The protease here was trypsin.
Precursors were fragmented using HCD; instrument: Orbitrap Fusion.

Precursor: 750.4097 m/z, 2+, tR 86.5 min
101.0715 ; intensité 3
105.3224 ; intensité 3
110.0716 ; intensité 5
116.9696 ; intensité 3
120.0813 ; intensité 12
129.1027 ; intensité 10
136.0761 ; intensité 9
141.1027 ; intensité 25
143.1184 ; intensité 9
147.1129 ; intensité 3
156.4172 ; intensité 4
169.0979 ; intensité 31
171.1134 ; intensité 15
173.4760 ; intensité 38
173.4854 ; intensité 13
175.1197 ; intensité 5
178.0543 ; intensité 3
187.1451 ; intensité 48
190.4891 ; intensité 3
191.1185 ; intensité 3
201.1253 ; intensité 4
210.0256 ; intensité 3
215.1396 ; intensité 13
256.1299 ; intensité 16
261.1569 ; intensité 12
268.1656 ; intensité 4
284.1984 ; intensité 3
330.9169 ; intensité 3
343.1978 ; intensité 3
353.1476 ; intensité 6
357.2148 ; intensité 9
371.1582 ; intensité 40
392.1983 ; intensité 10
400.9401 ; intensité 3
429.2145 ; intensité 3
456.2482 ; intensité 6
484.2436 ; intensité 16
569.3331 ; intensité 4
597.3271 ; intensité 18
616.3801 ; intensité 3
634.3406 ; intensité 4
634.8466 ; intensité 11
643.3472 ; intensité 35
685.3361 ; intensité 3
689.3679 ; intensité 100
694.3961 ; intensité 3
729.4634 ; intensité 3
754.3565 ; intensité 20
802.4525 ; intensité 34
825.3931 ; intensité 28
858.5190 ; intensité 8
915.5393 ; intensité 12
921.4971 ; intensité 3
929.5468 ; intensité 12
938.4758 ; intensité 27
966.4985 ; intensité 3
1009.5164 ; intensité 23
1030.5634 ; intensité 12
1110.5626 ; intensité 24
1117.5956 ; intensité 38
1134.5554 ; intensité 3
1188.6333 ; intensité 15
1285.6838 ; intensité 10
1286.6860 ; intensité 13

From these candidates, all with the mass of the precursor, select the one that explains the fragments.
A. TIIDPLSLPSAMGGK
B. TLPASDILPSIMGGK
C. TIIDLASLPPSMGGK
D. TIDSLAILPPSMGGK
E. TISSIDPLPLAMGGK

Answer: B

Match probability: 99%
Fragment matches: 147.1129 is y1, 261.1569 is y3, 392.1983 is y4, 689.3679 is y7, 802.4525 is y8, 915.5393 is y9, 1030.5634 is y10, 1117.5956 is y11, 1188.6333 is y12, 1285.6838 is y13, 643.3472 is y13^2, 215.1396 is b2, 129.1027 is y1-18, 634.3406 is y13-18^2, 187.1451 is a2, 284.1984 is a3, 141.1027 is int. PA-28, 169.0979 is int. PA, 201.1253 is int. SI, 256.1299 is int. PAS, 371.1582 is int. PASD, 484.2436 is int. PASDI, 597.3271 is int. PASDIL, 1286.6860 is y13 iso1